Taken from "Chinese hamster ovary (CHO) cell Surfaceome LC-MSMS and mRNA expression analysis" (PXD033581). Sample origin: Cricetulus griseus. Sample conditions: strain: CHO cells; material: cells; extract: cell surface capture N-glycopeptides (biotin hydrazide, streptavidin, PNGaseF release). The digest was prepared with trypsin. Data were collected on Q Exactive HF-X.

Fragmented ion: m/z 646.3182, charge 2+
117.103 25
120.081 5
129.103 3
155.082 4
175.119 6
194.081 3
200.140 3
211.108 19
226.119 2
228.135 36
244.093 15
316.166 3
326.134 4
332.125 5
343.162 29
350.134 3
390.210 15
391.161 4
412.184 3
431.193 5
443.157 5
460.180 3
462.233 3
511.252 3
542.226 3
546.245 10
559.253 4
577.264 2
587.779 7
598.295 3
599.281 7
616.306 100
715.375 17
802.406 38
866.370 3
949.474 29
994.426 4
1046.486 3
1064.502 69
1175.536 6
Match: VQN[Deamidated]FSVPEGGTR
ID confidence: 99%
Modifications: deamidation on N3; Backbone bonds with an ion: 7 of 11; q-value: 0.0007; Order not shown by the fragments: V1-Q2, P7-E8, G9-T11
Marked peaks:
- 175.119: y(1)+
- 390.210: y(4)+
- 616.306: y(6)+
- 715.375: y(7)+
- 802.406: y(8)+
- 949.474: y(9)+
- 1064.502: y(10)+
- 228.135: b(2)+
- 343.162: b(3)+
- 577.264: b(5)+
- 598.295: y(6)-H2O+
- 599.281: y(6)-NH3+
- 1046.486: y(10)-H2O+
- 1175.536: y(11)-NH3+
- 587.779: y(11)-H2O++
- 211.108: b(2)-NH3+
- 326.134: b(3)-NH3+
- 559.253: b(5)-H2O+
- 200.140: a(2)+
- 244.093: int QN[Deamidated]
- 332.125: int N[Deamidated]FS-H2O
- 350.134: int N[Deamidated]FS
- 391.161: int QN[Deamidated]F
- 120.081: imm F